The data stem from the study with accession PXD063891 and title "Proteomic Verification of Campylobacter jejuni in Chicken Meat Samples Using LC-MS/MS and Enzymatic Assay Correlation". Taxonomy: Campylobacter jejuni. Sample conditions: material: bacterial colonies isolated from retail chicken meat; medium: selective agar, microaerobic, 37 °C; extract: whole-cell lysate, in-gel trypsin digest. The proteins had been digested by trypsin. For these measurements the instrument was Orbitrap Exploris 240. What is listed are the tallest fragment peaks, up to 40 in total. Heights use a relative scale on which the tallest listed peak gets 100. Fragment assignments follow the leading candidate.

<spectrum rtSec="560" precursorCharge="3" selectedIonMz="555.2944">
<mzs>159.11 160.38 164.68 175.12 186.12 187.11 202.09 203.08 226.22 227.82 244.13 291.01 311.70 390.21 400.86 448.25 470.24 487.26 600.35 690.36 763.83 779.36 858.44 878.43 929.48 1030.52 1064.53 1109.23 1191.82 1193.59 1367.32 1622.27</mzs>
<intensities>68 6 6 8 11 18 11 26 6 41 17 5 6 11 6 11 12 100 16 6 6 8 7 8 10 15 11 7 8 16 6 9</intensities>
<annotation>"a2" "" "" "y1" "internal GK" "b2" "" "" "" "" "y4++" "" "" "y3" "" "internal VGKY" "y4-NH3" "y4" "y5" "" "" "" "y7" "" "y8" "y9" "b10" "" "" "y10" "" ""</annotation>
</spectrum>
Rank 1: SVVGKYTAEELPTNR
Match confidence: confident
Molecular formula: C72H118N20O25; Precursor mass error: +2.2 ppm; Matched intensity: 66%; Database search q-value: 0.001; Neutral mass: 1662.861 Da; Stretches of unproven order: S1-V2, V3-K5, T13-N14